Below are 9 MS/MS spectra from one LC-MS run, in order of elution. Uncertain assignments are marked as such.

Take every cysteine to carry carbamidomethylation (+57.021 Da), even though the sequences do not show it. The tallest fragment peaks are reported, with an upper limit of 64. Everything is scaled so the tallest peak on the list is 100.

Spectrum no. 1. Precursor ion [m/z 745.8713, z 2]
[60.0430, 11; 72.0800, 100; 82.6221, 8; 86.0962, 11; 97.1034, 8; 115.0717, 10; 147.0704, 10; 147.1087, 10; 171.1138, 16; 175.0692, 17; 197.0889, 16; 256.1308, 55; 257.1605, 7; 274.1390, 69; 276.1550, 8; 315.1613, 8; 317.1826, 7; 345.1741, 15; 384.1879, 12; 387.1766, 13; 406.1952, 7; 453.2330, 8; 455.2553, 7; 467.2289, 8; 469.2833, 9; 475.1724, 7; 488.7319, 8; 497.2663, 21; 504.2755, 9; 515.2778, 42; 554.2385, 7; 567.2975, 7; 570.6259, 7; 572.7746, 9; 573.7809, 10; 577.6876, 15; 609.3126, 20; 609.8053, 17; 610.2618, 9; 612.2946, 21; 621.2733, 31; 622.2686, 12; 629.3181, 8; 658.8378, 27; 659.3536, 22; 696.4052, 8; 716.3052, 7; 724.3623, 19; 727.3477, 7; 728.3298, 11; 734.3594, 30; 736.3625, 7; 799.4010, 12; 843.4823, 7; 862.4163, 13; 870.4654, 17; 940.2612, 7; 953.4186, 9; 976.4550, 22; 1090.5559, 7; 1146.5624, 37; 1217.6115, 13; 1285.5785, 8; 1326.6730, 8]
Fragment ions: 276.1550: y2 +EK | 621.2733: y5 +SED[Methyl] | 734.3594: y6 +I | 862.4163: y7 +Q | 976.4550: y8 +N | 488.7319: y8 2+ | 1146.5624: y10 +GL | 573.7809: y10 2+ | 1217.6115: y11 +A | 609.3126: y11 2+ | 658.8378: y12 2+ +V | 175.0692: b2 +SS | 274.1390: b3 +V | 345.1741: b4 +A | 515.2778: b6 +GL | 629.3181: b7 +N | 870.4654: b9 +QI | 256.1308: b3-H2O | 384.1879: b5-H2O | 497.2663: b6-H2O | 612.2946: b7-NH3 | 317.1826: a4 | 171.1138: int. VA | 60.0430: imm S | 72.0800: imm V | 86.0962: imm L/I
Putative peptide: SSVAGLNQISED[Methyl]EK (prob. 55%); alternatively SSVAGLNQISE[Methyl]DEK (prob. 35%)
The fragments leave the site open.

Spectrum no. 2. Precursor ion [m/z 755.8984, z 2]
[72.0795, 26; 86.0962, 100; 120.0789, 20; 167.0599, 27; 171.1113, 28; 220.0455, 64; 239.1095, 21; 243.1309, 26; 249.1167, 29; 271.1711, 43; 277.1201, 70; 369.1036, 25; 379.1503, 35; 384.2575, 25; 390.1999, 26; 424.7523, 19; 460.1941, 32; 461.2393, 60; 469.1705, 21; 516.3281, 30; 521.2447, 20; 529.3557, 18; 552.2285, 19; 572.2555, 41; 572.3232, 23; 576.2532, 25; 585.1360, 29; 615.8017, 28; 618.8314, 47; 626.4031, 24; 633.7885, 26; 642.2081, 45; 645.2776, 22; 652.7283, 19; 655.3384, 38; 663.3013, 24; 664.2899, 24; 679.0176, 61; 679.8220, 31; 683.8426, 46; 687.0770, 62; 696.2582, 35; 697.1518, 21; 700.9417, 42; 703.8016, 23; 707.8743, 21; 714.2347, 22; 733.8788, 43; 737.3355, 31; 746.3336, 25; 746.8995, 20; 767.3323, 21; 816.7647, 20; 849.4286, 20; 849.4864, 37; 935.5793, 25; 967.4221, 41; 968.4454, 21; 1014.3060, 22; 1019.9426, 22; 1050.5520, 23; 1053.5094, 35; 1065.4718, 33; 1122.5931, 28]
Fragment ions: none made
Putative peptide: unidentified

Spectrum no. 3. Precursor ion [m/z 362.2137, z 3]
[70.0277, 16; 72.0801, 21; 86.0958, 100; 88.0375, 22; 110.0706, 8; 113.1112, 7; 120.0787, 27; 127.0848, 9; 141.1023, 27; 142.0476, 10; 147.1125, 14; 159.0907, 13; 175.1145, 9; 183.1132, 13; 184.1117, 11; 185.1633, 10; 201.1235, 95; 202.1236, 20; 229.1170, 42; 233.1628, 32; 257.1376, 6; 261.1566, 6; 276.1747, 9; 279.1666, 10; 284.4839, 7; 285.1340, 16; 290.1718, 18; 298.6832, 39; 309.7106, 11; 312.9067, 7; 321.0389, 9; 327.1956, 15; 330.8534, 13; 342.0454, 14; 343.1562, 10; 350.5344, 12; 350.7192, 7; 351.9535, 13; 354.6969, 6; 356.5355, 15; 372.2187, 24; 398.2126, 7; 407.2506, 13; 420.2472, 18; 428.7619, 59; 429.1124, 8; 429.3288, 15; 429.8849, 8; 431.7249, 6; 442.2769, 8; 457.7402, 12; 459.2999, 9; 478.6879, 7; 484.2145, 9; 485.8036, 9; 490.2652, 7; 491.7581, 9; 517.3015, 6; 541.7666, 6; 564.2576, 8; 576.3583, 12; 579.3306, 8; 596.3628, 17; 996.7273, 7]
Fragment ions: 459.2999: y3 +K[Carbamyl]IR | 596.3628: y4 +H | 298.6832: y4 2+ | 372.2187: y5 2+ +F | 428.7619: y6 2+ +I | 229.1170: b2 +DL | 442.2769: y3-NH3 | 579.3306: y4-NH3 | 290.1718: y4-NH3 2+ | 420.2472: y6-NH3 2+ | 201.1235: a2 | 356.5355: p-NH3 3+ | 233.1628: int. IF-CO | 257.1376: int. FH-CO | 261.1566: int. IF | 285.1340: int. FH | 86.0958: imm L/I | 88.0375: imm D | 110.0706: imm H | 120.0787: imm F
Putative peptide: DLIFHK[Carbamyl]IR (prob. 90%)
Precursor error: +0.3 ppm
Explained intensity: 55%
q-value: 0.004

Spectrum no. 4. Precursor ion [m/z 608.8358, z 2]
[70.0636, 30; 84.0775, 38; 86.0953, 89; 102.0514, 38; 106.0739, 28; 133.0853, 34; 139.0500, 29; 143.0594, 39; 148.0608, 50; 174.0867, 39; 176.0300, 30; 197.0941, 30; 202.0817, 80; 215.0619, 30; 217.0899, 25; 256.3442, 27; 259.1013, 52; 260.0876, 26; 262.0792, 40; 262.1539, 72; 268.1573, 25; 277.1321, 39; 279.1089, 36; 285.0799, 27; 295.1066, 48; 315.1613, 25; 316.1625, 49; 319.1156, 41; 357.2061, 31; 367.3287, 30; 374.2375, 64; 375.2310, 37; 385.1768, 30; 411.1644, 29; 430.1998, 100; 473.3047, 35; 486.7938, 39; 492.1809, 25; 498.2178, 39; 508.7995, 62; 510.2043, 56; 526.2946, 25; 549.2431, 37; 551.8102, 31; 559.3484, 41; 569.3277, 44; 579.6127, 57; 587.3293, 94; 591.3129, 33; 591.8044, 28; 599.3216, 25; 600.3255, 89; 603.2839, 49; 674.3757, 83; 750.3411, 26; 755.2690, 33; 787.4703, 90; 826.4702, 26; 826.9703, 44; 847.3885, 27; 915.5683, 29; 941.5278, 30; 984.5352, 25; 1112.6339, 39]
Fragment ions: 375.2310: y3 +LSR | 559.3484: y5 +AL | 674.3757: y6 +D | 551.8102: y10 2+ | 202.0817: b2 +NS | 259.1013: b3 +G | 430.1998: b4 +K[Carbamyl] | 941.5278: y8-NH3 | 174.0867: a2 | 86.0953: imm L/I
Putative peptide: NSGK[Carbamyl]LDALLSR (prob. 85%)
Precursor error: -0.1 ppm
Explained intensity: 22%

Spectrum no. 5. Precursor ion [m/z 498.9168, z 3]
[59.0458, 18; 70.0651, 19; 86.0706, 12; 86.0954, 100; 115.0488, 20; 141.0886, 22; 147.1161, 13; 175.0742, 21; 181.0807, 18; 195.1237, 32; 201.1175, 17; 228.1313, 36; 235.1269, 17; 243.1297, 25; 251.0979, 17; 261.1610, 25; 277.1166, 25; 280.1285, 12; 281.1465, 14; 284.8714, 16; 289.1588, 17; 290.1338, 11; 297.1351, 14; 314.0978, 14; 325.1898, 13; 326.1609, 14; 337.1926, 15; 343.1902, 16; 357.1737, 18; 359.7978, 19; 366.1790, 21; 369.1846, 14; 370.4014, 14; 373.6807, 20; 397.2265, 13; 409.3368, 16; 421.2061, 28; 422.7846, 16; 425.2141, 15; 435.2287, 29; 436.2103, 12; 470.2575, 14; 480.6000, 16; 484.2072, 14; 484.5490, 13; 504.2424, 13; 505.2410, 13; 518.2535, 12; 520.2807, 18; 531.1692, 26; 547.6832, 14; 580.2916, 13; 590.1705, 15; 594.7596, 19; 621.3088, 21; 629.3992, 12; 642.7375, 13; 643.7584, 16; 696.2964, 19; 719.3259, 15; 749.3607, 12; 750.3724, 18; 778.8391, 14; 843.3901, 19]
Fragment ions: 435.2287: y3 +RPY | 621.3088: y4 +W | 749.3607: y5 +Q | 228.1313: b2 +NL | 357.1737: b3 +E | 504.2424: b4 +F | 518.2535: int. FLEQ | 70.0651: imm P | 86.0954: imm L/I
Putative peptide: NLEFLEQWRPY (prob. 85%)
Precursor error: -1.2 ppm
Explained intensity: 22%
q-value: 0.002
Termini: one end was not made by the enzyme

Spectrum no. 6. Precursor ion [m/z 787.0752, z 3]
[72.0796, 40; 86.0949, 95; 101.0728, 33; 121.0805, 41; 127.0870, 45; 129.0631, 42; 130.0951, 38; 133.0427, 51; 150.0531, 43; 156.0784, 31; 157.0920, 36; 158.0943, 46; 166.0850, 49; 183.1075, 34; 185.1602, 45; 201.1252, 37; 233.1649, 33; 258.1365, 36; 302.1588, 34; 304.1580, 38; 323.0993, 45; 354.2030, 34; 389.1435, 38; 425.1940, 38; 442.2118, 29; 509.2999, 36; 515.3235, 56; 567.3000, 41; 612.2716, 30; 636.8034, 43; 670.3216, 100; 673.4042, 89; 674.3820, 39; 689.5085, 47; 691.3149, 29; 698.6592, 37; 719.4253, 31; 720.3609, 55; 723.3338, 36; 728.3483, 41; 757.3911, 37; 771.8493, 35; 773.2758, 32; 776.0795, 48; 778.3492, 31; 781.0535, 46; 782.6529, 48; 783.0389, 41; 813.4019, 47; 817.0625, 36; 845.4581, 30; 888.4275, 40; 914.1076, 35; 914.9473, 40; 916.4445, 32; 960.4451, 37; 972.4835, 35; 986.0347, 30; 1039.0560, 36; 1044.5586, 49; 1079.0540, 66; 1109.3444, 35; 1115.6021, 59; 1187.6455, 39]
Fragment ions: 515.3235: y4 | 673.4042: y6 +SA | 1044.5586: y9 +EEI | 1115.6021: y10 +A | 845.4581: y15 2+ | 986.0347: y18 2+ +PAI | 389.1435: b3 +LDC | 670.3216: b6 +PAI | 158.0943: y1-NH3 | 778.3492: b14-H2O 2+ | 201.1252: a2 | 442.2118: int. CPAI | 72.0796: imm V | 86.0949: imm L/I | 133.0427: imm C(cam)
Putative peptide: LDCPAIGK[Carbamyl]QFAAEEISAQVLR (prob. 35%)

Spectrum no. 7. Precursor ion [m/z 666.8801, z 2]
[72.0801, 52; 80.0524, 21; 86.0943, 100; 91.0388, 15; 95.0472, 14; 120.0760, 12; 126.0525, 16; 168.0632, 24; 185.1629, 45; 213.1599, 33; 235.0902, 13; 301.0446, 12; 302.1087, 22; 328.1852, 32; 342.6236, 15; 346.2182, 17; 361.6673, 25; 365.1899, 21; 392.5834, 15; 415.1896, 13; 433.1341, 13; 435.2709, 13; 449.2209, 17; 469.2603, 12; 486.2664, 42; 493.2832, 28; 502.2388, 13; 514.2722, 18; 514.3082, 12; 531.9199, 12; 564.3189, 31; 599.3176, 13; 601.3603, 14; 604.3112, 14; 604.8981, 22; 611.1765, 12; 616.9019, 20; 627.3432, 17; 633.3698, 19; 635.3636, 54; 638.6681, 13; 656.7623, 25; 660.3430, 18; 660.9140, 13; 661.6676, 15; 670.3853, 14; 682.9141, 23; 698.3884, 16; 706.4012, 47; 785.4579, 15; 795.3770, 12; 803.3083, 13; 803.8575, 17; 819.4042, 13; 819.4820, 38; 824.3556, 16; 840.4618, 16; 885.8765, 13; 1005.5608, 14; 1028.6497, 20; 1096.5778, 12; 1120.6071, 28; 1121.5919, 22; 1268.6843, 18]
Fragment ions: 346.2182: y2 +K[Carbamyl]R | 493.2832: y3 +F | 564.3189: y4 +A | 635.3636: y5 +A | 706.4012: y6 +A | 819.4820: y7 +L | 1005.5608: y8 +W | 1120.6071: y9 +D | 213.1599: b2 +IV | 328.1852: b3 +D | 514.2722: b4 +W | 627.3432: b5 +L | 698.3884: b6 +A | 840.4618: b8 +AA | 185.1629: a2 | 72.0801: imm V | 86.0943: imm L/I
Putative peptide: IVDWLAAAFK[Carbamyl]R (prob. 90%)
Precursor error: +8.0 ppm
Explained intensity: 43%
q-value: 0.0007

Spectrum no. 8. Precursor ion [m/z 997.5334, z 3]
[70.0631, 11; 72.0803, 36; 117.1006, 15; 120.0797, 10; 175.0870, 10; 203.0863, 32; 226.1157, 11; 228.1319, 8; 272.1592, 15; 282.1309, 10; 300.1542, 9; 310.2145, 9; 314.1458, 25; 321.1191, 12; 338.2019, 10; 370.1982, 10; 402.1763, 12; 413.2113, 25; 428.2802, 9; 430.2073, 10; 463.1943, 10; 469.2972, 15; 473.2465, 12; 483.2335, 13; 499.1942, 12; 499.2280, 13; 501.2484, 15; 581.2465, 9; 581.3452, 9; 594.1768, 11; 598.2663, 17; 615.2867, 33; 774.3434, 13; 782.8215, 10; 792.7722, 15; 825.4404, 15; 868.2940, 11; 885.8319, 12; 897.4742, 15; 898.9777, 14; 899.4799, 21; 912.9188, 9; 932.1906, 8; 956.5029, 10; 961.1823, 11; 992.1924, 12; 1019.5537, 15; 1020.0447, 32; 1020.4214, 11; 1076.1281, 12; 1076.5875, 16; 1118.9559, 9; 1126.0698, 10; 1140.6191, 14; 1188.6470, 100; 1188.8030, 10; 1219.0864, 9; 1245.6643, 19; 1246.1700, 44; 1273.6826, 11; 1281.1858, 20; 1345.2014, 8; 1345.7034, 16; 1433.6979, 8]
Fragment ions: 898.9777: y15 2+ | 1019.5537: y17 2+ +LQ | 1188.6470: y20 2+ +PQI | 1245.6643: y21 2+ +N | 1281.1858: y22 2+ +A | 1345.2014: y23 2+ +Q | 203.0863: b2 +AM | 430.2073: b4 +VQ | 501.2484: b5 +A | 615.2867: b6 +N | 483.2335: b5-H2O | 598.2663: b6-NH3 | 1273.6826: b12-H2O | 175.0870: a2 | 314.1458: int. QAN | 413.2113: int. VQAN | 70.0631: imm P | 72.0803: imm V | 899.4799: y15 2+ isotope | 1246.1700: y21 2+ isotope | 1345.7034: y23 2+ isotope
Putative peptide: AMVQANPQILQPMLQE[Methyl]LGKQNPQLMR (prob. 20%); alternatively AMVQANPQILQPMLQELGK[Methyl]QNPQLMR (prob. 10%)
The fragments leave the site open.

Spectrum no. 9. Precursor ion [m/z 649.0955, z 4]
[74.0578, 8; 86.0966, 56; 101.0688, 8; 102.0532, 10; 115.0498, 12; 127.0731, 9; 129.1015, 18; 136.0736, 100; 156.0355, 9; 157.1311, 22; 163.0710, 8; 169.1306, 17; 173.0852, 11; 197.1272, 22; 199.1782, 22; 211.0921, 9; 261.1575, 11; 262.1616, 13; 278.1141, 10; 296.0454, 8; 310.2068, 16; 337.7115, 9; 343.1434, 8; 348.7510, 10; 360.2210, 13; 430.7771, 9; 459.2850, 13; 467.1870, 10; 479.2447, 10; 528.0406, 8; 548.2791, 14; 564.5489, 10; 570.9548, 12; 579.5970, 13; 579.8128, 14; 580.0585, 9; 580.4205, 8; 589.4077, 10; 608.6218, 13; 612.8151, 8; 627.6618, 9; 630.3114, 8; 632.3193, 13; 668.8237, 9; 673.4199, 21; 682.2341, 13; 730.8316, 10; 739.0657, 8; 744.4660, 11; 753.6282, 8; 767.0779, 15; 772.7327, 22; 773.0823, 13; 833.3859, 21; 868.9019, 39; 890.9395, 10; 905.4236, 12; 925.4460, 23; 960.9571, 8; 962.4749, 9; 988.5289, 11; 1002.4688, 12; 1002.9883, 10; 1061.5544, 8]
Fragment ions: 261.1575: y2 +NK | 360.2210: y3 +V | 459.2850: y4 +V | 673.4199: y6 +TL | 744.4660: y7 +A | 890.9395: y16 2+ | 579.8128: y21 4+ | 115.0498: b2 +GG | 278.1141: b3 +Y | 129.1015: y1-H2O | 86.0966: imm L/I | 102.0532: imm E | 136.0736: imm Y | 580.0585: y21 4+ isotope
Putative peptide: GGYPVLIIAEDIEQEALATLVVNK and a potassium ion in place of a proton (+37.956 Da), position not fixed by the fragments (prob. 40%)

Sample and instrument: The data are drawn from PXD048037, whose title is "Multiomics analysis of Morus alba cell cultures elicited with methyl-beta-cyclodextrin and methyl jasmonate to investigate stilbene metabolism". The sample originates from Morus alba. Sample details: material: suspension culture cells; extract: total protein, phenol extraction, tryptic digest. Peptides were generated by digestion with trypsin. The spectra come from 6550 iFunnel Q-TOF LC/MS, and fragmentation was by CID.